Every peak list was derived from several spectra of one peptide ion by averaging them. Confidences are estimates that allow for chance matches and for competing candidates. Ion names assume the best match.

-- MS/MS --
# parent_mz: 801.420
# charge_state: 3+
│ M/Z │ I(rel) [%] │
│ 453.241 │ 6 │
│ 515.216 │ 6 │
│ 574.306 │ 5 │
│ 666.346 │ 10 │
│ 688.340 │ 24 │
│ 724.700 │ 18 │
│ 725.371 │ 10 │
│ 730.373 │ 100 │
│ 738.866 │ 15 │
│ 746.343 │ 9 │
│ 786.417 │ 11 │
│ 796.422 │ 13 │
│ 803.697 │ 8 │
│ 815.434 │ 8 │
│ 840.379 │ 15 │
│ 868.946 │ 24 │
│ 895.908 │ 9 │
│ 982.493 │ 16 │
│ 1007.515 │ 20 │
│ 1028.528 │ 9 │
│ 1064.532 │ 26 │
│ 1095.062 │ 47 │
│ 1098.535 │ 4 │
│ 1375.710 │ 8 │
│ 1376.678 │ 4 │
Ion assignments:
y9	1007.515
y10 +G	1064.532
y13 +PDV	1375.710
y13++	688.340
y14++ +T	738.866
y16++ +FL	868.946
y18++ +NI	982.493
y20++ +PQ	1095.062
y20+++	730.373
b6	666.346
y15-H2O++	786.417
internal PQNI	453.241
Peptide call: NVPQNIFLTPDVGPVNNDHALK
ID confidence: 0.90
Calculated monoisotopic mass: 2401.2390 Da
Share of listed intensity explained: 72%
Cleavages seen: 7 of 21

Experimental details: Taxon: Zea mays. Fragment ions were generated by CID.